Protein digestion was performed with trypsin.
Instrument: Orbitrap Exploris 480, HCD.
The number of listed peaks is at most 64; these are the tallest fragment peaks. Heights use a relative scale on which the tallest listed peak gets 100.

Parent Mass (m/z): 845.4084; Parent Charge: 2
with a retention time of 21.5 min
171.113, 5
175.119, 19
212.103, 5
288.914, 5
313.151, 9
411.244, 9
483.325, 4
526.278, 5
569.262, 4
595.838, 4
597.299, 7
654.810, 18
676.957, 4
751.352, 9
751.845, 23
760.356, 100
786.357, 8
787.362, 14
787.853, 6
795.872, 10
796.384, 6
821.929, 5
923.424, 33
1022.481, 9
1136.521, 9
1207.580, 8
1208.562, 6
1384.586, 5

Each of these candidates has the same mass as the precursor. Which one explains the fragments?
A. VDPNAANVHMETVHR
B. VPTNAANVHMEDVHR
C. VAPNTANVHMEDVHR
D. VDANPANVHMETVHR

C, i.e. VAPNTANVHMEDVHR. Looking at matched b and y ions, we get 4 for A, 9 for B, 12 for C and 4 for D.

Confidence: confident, 99%
Assigned peaks: 175.119 = y1+, 411.244 = y3+, 526.278 = y4+, 786.357 = y6+, 923.424 = y7+, 1022.481 = y8+, 1136.521 = y9+, 1207.580 = y10+, 654.810 = y11++, 760.356 = y13++, 795.872 = y14++, 171.113 = b2+, 751.352 = y13-H2O++, 751.845 = y13-NH3++, 787.362 = y14-NH3++, 212.103 = int. PN, 313.151 = int. PNT, 597.299 = int. PNTANV